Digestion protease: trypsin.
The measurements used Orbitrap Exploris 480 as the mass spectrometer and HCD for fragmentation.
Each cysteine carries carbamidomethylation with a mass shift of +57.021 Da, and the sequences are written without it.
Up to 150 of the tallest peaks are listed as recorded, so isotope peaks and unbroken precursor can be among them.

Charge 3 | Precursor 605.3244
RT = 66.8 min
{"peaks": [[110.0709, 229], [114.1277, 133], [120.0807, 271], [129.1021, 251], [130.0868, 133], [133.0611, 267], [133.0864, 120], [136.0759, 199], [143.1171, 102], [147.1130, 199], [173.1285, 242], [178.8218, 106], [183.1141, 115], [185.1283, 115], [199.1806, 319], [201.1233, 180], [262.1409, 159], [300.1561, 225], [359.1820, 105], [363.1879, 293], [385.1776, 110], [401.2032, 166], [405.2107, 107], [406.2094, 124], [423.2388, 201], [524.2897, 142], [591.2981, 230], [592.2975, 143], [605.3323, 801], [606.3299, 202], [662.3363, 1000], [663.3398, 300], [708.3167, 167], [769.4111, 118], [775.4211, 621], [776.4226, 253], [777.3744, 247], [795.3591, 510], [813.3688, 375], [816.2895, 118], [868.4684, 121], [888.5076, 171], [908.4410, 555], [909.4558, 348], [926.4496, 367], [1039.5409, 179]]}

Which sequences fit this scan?
ATIHTDSSLLLADITDK
Probability correct: 0.99

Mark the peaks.
662.3363 is y6, 775.4211 is y7, 908.4410 is b9-18, 795.3591 is b8-18, 813.3688 is b8, 926.4496 is b9, 663.3398 is y6 13C, 363.1879 is y3, 776.4226 is y7 13C, 129.1021 is y1-18, 173.1285 is SL-28 internal, 591.2981 is y5, 110.0709 is imm(H), 300.1561 is LAD internal, 423.2388 is b4, 147.1130 is y1, 201.1233 is SL internal, 1039.5409 is b10, 888.5076 is y8, 401.2032 is ADIT internal, 262.1409 is y2, 592.2975 is y5 13C, 524.2897 is b5, 130.0868 is y1-17, 185.1283 is LA internal, 183.1141 is SL-18 internal

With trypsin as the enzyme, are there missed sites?
There are none.

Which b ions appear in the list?
b4, b5, b8, b9 and b10.

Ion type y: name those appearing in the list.
y1, y2, y3, y5, y6, y7 and y8.

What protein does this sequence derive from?
Guanine deaminase (GDA, Q9Y2T3), residues 143 to 159.